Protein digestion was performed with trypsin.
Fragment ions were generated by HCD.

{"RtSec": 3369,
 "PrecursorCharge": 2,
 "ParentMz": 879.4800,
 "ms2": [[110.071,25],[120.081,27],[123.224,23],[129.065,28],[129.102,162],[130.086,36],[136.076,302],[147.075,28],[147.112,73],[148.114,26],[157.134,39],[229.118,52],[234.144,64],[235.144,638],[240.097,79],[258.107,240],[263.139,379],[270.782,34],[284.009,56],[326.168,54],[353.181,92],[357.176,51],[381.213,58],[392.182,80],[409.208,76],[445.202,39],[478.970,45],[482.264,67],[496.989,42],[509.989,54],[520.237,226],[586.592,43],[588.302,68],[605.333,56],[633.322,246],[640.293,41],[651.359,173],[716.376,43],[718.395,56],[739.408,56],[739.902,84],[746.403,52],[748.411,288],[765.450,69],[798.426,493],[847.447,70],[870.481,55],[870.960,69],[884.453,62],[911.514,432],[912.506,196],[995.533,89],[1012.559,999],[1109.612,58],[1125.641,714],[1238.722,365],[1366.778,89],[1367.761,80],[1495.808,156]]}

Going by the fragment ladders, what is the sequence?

Precursor m/z 879.4800, charge 2+, neutral mass 1756.945 Da.

y series, read from the C-terminus, starting from water plus a proton (19.018):
y1 147.112: +128.094 = K
y2 234.144: +87.032 = S
y3 381.213: +147.069 = F
y5 651.359: +270.146 = a gap that fits N + R (order open)
y6 798.426: +147.067 = F
y7 911.514: +113.088 = L/I
y8 1012.559: +101.045 = T
y9 1125.641: +113.082 = L/I
y10 1238.722: +113.081 = L/I
y11 1366.778: +128.056 = Q
y12 1495.808: +129.030 = E
Step from the last y ion to MH+: 262.14 = a gap that fits V + Y (order open)

The b ions, taken from the N-terminus, build up from a proton (1.007):
b2 263.139: +262.132 = a gap that fits V + Y (order open)
b3 392.182: +129.043 = E
b4 520.237: +128.055 = Q
b5 633.322: +113.085 = L/I
b6 746.403: +113.081 = L/I
b7 847.447: +101.044 = T

These singly charged ions give only part of the sequence: <gap 262.132>EQLLTLF<gap 270.146>FSK. L is written for L/I.

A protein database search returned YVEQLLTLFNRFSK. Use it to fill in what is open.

- YV: calculated 262.132, observed 262.132
- NR: calculated 270.144, observed 270.146
The whole peptide comes to 1756.951 Da, against 1756.945 measured.

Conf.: 0.99
Ion assignments:
  120.081 immonium F
  129.102 y1-H2O
  130.086 y1-NH3
  136.076 immonium Y
  147.112 y1
  229.118 internal VE
  234.144 y2
  235.144 a2
  240.097 internal EQ-H2O
  258.107 internal EQ
  263.139 b2
  357.176 internal VEQ
  381.213 y3
  392.182 b3
  520.237 b4
  633.322 b5
  651.359 y5
  739.408 y12-H2O^2+
  739.902 y12-NH3^2+
  746.403 b6
  748.411 y12^2+
  798.426 y6
  847.447 b7
  870.481 p-H2O^2+
  870.960 p-NH3^2+
  911.514 y7
  995.533 y8-NH3
  1012.559 y8
  1125.641 y9
  1238.722 y10
  1366.778 y11
  1495.808 y12